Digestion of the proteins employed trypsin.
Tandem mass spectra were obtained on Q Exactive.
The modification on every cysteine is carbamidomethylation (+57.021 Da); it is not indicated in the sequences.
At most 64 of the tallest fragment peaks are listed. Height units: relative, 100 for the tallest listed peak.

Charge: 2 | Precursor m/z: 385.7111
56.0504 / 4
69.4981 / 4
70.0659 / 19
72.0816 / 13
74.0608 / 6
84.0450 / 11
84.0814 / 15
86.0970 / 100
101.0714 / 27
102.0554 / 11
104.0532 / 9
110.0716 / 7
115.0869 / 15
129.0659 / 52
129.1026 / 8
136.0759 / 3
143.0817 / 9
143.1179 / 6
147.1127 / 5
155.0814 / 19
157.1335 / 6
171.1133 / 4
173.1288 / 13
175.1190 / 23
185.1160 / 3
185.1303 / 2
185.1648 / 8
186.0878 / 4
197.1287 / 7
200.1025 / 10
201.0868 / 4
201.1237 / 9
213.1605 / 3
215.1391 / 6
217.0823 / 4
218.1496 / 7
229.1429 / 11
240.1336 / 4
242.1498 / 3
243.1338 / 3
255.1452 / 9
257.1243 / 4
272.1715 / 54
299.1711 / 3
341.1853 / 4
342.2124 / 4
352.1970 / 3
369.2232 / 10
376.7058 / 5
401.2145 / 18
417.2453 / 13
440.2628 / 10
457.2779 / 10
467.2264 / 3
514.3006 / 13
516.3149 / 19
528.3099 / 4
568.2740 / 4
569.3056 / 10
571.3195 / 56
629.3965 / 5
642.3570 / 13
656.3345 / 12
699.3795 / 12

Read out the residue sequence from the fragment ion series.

A precursor at m/z 385.7111 with charge 2+ means a neutral mass of 769.408 Da.

The y ions, taken from the C-terminus, build up from water plus a proton (19.018):
y1 175.1190: +156.1012 = R
y2 272.1715: +97.0525 = P
y3 401.2145: +129.0430 = E
y4 514.3006: +113.0861 = L/I
y5 571.3195: +57.0189 = G
y6 642.3570: +71.0375 = A
y7 699.3795: +57.0225 = G
The last y ion falls 71.04 short of MH+, which corresponds to A

b ladder from the N-terminus, baseline proton = 1.007:
b? 129.0659: +128.0586 = a gap that may be Q, or A + G (this step gives no order)
b? 200.1025: +71.0366 = A
b? 257.1243: +57.0218 = G

Assigned peptide AGAGLEPR, theoretical mass 769.408 Da. The mass differences alone cannot distinguish L from I.

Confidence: 99%
Fragment matches: 86.0970 [imm(L/I)] | 571.3195 [y5] | 272.1715 [y2] | 129.0659 [b2] | 101.0714 [a2] | 175.1190 [y1] | 70.0659 [imm(P)] | 401.2145 [y3] | 642.3570 [y6] | 514.3006 [y4] | 699.3795 [y7] | 102.0554 [imm(E)] | 84.0450 [imm(E-H2O)] | 200.1025 [b3] | 255.1452 [y2-NH3] | 143.1179 [int(GL-CO)] | 215.1391 [int(LE-CO)] | 376.7058 [prec-H2O^2+] | 186.0878 [int(GAG)] | 257.1243 [b4] | 341.1853 [y7-H2O^2+] | 171.1133 [int(GL)] | 242.1498 [int(AGL)] | 299.1711 [int(GAGL)] | 352.1970 [b5-H2O] | 243.1338 [int(LE)]